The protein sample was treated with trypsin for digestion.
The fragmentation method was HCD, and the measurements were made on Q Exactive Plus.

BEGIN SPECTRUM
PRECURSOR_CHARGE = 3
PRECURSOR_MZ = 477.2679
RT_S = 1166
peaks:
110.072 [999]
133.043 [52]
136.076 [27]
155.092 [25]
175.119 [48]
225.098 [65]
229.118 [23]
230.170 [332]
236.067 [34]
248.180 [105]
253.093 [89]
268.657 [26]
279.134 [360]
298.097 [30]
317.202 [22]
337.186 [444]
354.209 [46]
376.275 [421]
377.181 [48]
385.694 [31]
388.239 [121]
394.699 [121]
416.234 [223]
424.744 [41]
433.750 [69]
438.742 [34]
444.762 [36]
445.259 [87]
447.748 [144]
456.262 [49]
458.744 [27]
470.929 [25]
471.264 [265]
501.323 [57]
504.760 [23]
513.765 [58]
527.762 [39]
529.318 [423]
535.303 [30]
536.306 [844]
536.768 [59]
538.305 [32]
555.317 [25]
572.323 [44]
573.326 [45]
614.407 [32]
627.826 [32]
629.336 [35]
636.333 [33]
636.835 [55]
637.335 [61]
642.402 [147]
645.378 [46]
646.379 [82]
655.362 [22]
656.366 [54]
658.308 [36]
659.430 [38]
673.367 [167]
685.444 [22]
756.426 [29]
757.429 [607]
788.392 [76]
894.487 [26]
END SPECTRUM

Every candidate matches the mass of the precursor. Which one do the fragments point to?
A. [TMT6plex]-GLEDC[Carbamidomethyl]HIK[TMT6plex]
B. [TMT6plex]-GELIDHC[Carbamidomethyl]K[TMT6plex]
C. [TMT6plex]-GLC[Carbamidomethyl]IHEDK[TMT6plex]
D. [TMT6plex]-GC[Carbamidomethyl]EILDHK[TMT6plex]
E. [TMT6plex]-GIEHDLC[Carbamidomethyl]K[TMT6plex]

(B)

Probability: 99%
Fragment assignments:
mz,ion
110.07,Imm-H
133.04,Imm-C(cam)
225.10,internal-DH-CO
229.12,internal-ID
230.17,intact tag
253.09,internal-DH
268.66,y2(2+)
298.10,internal-HC[Carbamidomethyl]
337.19,y3(2+)
376.28,y1
385.69,y4-H2O(2+)
388.24,a2
394.70,y4(2+)
416.23,b2
438.74,b6-H2O(2+)
447.75,b6(2+)
471.26,prec-H2O(3+)
501.32,a3
527.76,b7(2+)
529.32,b3
536.31,y2
614.41,a4
642.40,b4
673.37,y3
757.43,b5
788.39,y4
894.49,b6